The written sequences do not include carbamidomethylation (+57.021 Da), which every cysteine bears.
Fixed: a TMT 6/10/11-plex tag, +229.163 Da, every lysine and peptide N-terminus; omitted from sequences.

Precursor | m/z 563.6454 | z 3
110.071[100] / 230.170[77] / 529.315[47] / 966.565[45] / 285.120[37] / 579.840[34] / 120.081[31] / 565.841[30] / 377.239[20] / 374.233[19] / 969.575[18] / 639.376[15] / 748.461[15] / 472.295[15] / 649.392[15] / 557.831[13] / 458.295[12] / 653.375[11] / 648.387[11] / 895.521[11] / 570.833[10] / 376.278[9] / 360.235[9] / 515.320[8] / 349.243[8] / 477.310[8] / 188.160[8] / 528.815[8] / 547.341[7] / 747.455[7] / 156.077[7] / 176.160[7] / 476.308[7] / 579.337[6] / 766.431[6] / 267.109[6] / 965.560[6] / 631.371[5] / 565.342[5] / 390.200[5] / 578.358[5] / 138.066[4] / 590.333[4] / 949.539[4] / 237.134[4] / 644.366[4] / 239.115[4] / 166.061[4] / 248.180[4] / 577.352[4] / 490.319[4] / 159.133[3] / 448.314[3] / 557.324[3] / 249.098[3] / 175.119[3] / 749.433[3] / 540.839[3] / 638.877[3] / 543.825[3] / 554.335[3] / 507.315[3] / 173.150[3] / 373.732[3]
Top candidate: CKPVNTFVHE
How sure: 99%
Modified residues: only the fixed ones | Formula: C70[13C]8H123N17[15N]2O20S | Calculated monoisotopic mass: 1687.9122 Da | Bond coverage: 7 of 9 | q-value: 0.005 | Measured neutral mass: 1687.914 Da | Specificity: one end was not made by the enzyme | Order not shown by the fragments: P3-V4, H9-E10
Assigned peaks:
H immonium	110.071
intact tag	230.170
b5(2+)	529.315
y2	285.120
b6(2+)	579.840
F immonium	120.081
b2(2+)	374.233
b4(2+)	472.295
b7(2+)	653.375
b6-18(2+)	570.833
b2	747.455
y2-18	267.109
b1	390.200
int(VH)	237.134
b7-18(2+)	644.366

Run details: The sample was taken from Mus musculus. Conditions of this sample: strain: C3H/10T1/2; material: cell lysate; extract: 4xS1m aptamer RNA pulldown, RNase A eluate. Digestion of the proteins employed trypsin. Acquisition: HCD on LTQ Orbitrap Elite.